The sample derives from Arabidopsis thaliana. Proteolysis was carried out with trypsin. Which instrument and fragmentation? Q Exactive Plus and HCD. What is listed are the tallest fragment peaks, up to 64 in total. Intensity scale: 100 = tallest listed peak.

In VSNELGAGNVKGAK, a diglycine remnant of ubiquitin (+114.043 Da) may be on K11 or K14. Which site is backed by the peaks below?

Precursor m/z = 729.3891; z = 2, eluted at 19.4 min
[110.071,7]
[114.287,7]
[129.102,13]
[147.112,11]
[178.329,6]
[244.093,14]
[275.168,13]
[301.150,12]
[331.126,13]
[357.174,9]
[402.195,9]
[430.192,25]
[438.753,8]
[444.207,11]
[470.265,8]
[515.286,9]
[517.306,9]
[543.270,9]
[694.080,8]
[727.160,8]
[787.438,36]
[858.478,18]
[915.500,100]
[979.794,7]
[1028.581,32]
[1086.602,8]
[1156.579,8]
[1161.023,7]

ion(s): y1 at 147.112 and y3 at 275.168 | fits: K11 | does not fit: K14. Site assignment: K11 (VSNELGAGNVK[GG]GAK).

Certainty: confident, 99%
Peak assignments:
* 915.500 = y9
* 787.438 = y7
* 1028.581 = y10
* 430.192 = b4
* 858.478 = y8
* 244.093 = internal-NE
* 129.102 = y1-H2O
* 331.126 = internal-SNE
* 275.168 = y3
* 301.150 = b3
* 147.112 = y1
* 444.207 = internal-SNEL
* 517.306 = y4
* 402.195 = a4
* 357.174 = internal-NEL
* 543.270 = b5